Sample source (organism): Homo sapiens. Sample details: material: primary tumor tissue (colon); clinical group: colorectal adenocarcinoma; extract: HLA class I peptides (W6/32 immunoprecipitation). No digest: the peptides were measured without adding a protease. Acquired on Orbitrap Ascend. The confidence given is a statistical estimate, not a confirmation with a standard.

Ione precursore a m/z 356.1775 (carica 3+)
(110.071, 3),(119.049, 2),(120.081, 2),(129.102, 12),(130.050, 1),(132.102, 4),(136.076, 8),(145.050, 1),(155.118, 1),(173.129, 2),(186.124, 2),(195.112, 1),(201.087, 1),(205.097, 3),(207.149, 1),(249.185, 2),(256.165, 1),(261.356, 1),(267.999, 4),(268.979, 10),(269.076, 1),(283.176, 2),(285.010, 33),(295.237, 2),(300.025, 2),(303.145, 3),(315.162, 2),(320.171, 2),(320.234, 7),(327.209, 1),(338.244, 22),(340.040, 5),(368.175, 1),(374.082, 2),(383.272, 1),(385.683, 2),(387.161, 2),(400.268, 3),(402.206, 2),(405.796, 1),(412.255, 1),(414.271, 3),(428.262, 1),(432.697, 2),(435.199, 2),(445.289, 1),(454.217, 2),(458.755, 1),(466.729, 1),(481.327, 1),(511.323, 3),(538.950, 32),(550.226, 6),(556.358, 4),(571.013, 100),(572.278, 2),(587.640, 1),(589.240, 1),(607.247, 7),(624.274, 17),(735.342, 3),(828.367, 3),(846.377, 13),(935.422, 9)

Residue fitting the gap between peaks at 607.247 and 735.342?
The distance between the peaks is 128.095, which fits the residue mass of lysine (K), 128.095.

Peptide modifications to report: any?
No modification to report.

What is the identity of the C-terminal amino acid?
Leucine or isoleucine, symbol L/I.

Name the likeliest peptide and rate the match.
{"YRDDGKEAL": 0.99}

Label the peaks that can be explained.
b7-H2O at 846.377 | b8 at 935.422 | Y immonium at 136.076 | b5 at 607.247 | b4 at 550.226 | y1 at 132.102 | b6 at 735.342 | b2-NH3 at 303.145 | b3 at 435.199 | b7++ at 432.697 | b2 at 320.171 | b5-H2O at 589.240 | b6++ at 368.175